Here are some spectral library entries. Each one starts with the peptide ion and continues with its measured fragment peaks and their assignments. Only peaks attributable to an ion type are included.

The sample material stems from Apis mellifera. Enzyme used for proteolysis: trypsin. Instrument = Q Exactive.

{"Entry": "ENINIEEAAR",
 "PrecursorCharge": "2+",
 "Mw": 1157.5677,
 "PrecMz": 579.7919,
 "data": {"158.092": [9, "y1-17"],"175.119": [48, "y1"],"216.098": [8, "a2"],"226.082": [33, "b2-18"],"244.093": [34, "b2"],"317.194": [50, "y3"],"339.166": [11, "b3-18"],"357.172": [4, "b3"],"446.236": [26, "y4"],"557.264": [13, "y5-18"],"575.277": [69, "y5"],"688.362": [50, "y6"],"785.370": [24, "y7-17"],"802.402": [100, "y7"]}}
Posterior probability: 99%

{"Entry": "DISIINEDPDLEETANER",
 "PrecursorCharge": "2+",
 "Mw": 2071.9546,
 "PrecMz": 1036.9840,
 "data": {"175.119": [4, "y1"],"201.123": [19, "a2"],"211.107": [1, "b2-18"],"213.087": [1, "internal-DP"],"228.133": [3, "internal-IN"],"229.118": [13, "b2"],"244.093": [1, "internal-NE"],"296.196": [1, "internal-ISI-18"],"298.139": [31, "b3-18"],"304.160": [1, "y2"],"314.205": [1, "internal-ISI"],"316.150": [17, "b3"],"357.174": [1, "internal-INE"],"359.117": [3, "internal-NED"],"401.179": [1, "y3-17"],"401.236": [1, "a4"],"411.223": [29, "b4-18"],"418.204": [2, "y3"],"429.235": [7, "b4"],"472.202": [3, "internal-INED"],"489.240": [4, "y4"],"590.289": [9, "y5"],"719.335": [8, "y6"],"785.396": [1, "b7"],"848.372": [7, "y7"],"961.458": [19, "y8"],"1076.473": [3, "y9"],"1173.536": [100, "y10"],"1288.562": [20, "y11"],"1399.590": [2, "y12-18"],"1417.608": [11, "y12"],"1514.607": [4, "y13-17"],"1531.644": [32, "y13"],"1644.740": [8, "y14"]}}
Posterior probability: 99%

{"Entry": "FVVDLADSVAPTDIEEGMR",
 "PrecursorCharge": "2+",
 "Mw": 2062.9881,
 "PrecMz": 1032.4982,
 "data": {"120.081": [16, "imm F"],"169.097": [3, "internal-AP"],"175.119": [6, "y1"],"219.149": [20, "a2"],"229.118": [4, "internal-DL"],"247.143": [25, "b2"],"268.164": [5, "internal-VAP"],"328.187": [3, "internal-VDL"],"346.213": [4, "b3"],"363.178": [12, "y3"],"461.236": [13, "b4"],"492.217": [5, "y4"],"734.352": [32, "y6"],"1047.480": [100, "y9"],"1118.510": [97, "y10"],"1217.572": [29, "y11"],"1304.599": [34, "y12"],"1419.623": [45, "y13"],"1490.658": [18, "y14"]}}
Posterior probability: 99%

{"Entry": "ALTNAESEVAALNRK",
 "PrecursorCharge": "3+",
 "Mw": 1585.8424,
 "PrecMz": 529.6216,
 "data": {"129.102": [13, "y1-18"],"130.086": [5, "y1-17"],"143.117": [2, "internal-VA-28"],"147.113": [7, "y1"],"157.133": [80, "a2"],"158.092": [9, "internal-NA-28"],"171.113": [2, "internal-VA"],"173.092": [4, "internal-AE-28"],"185.128": [28, "b2"],"186.087": [11, "internal-NA"],"187.143": [5, "internal-LT-28"],"188.103": [2, "internal-TN-28"],"198.086": [3, "internal-TN-18"],"199.071": [8, "internal-ES-18"],"200.139": [4, "internal-LN-28"],"201.086": [6, "internal-AE"],"215.139": [6, "internal-LT"],"216.098": [28, "internal-TN"],"217.081": [8, "internal-ES"],"228.134": [29, "internal-LN"],"268.165": [2, "b3-18"],"269.124": [4, "internal-TNA-18"],"270.108": [5, "internal-AES-18"],"286.178": [3, "b3"],"287.134": [14, "internal-TNA"],"288.119": [2, "internal-AES"],"297.118": [2, "internal-NAE-18"],"301.192": [2, "y5^2"],"303.213": [2, "y2"],"315.129": [5, "internal-NAE"],"316.147": [4, "internal-SEV"],"346.123": [2, "internal-ESE"],"386.243": [3, "y7^2"],"400.229": [3, "y3-17"],"416.175": [2, "internal-TNAE"],"417.257": [15, "y3"],"513.312": [2, "y4-17"],"549.799": [2, "y10-18^2"],"558.802": [2, "y10^2"],"582.289": [2, "b6-18"],"584.353": [3, "y5-17"],"601.378": [48, "y5"],"655.389": [6, "y6-17"],"672.414": [100, "y6"],"771.483": [45, "y7"],"798.366": [3, "b8-18"],"883.504": [2, "y8-17"],"900.524": [21, "y8"],"970.525": [3, "y9-17"],"987.557": [84, "y9"],"1098.591": [3, "y10-18"],"1116.591": [28, "y10"],"1187.635": [24, "y11"],"1402.726": [13, "y13"]}}
Posterior probability: 99%